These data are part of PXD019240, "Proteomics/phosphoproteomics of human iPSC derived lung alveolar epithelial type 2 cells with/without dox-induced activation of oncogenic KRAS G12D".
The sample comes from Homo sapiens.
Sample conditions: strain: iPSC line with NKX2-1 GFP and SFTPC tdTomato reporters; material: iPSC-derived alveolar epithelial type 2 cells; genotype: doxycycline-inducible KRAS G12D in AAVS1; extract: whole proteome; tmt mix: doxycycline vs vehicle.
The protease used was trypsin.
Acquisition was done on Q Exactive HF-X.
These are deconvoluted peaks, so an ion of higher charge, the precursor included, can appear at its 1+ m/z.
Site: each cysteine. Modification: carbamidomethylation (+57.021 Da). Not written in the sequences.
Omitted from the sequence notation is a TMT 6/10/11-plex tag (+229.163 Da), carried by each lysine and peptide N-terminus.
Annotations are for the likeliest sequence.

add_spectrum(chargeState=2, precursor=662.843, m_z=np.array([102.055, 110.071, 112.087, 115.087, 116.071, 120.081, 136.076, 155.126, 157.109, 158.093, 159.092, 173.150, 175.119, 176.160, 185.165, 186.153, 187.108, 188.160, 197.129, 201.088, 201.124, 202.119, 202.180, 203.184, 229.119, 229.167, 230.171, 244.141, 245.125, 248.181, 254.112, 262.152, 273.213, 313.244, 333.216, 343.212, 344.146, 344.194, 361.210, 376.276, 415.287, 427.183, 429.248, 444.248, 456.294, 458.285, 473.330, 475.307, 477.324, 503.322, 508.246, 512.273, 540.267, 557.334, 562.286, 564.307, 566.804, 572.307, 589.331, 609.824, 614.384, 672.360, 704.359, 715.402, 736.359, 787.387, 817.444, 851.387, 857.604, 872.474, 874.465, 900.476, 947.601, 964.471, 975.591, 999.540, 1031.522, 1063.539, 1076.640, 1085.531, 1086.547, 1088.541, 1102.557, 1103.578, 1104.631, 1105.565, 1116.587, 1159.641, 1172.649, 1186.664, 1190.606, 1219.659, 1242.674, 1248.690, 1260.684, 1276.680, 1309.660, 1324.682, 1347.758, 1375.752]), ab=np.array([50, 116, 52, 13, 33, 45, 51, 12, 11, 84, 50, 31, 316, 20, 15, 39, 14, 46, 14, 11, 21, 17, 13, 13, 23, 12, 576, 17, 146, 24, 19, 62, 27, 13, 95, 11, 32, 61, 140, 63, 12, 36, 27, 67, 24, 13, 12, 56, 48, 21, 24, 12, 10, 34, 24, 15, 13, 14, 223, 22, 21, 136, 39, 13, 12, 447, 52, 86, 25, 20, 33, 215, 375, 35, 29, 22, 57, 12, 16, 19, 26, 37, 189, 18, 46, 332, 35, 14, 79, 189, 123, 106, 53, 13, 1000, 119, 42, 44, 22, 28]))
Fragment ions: imm R-NH3 112.09, y1-H2O 157.11, y1-NH3 158.09, y1 175.12, tag ion 230.17, y2-H2O 244.14, y2-NH3 245.13, y2 262.15, a1 333.22, y3-H2O 343.21, y3-NH3 344.19, b1 361.21, b2-CH4SO 444.25, y4-H2O 456.29, b2 508.25, b3-CH4SO 557.33, y5-NH3 572.31, y5 589.33, b4-CH4SO 672.36, y6 704.36, b4 736.36, b5-CH4SO 787.39, y7 817.44, b5 851.39, y8-CH4SO 900.48, b6 964.47, b7-CH4SO 999.54, b7 1063.54, precursor 1324.68
Peptide call: MM[Oxidation]LDDIVSR (prob. 0.95)
PTMs: oxidation on M2; Calculated mass: 1323.6729 Da; Intensity explained: 42%; Cleavages seen: 8 of 8; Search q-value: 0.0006; From protein: Far upstream element-binding protein 2 (KHSRP, Q92945); Location: 206-214; Protein's organism: Homo sapiens; Observed mass: 1323.671 Da